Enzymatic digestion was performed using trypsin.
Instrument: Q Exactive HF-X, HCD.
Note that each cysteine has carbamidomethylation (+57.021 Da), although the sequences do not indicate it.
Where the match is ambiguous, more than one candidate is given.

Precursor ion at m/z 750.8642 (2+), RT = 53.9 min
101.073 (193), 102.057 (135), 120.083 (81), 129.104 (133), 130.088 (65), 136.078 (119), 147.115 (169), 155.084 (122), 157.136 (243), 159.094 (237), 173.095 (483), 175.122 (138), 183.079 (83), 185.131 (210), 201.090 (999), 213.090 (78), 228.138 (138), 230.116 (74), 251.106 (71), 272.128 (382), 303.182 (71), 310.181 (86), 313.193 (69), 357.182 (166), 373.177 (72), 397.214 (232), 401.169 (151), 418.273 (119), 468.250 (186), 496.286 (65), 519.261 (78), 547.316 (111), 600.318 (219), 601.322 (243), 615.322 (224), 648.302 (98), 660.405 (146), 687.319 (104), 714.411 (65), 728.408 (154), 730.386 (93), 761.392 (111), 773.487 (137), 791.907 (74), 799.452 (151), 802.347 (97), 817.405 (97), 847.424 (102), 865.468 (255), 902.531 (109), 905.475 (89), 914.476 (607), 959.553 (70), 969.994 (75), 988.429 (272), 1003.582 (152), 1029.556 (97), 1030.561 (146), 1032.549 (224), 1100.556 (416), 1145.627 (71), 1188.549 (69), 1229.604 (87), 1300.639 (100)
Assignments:
| m/z | ion |
|---|---|
| 147.115 | y1 |
| 310.181 | y2 |
| 397.214 | y3 |
| 468.250 | y4 |
| 615.322 | y5 |
| 728.408 | y6 |
| 799.452 | y7 |
| 914.476 | y8 |
| 1100.556 | y9 |
| 1229.604 | y10 |
| 1300.639 | y11 |
| 201.090 | b2 |
| 272.128 | b3 |
| 401.169 | b4 |
| 129.104 | y1-H2O |
| 130.088 | y1-NH3 |
| 183.079 | b2-H2O |
| 173.095 | a2 |
| 373.177 | a4 |
| 157.136 | internal AL-CO |
| 185.131 | internal AL |
| 251.106 | internal SY |
| 102.057 | immonium E |
| 120.083 | immonium F |
| 136.078 | immonium Y |
| 159.094 | immonium W |
Candidates, best first:
#1 AEAEWN[Deamidated]ALFASYK (almost certain, 99%)
Monoisotopic mass: 1499.6933 Da
Mass error: +13.7 ppm
Share of listed intensity explained: 56%
Bond coverage: 11 of 12
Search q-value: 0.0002
Protein: Transketolase (tkt, A0A1D2K664)
Protein's organism: Brochothrix thermosphacta
Precursor neutral mass: 1499.714 Da
Residues the ladder does not order: A1-E2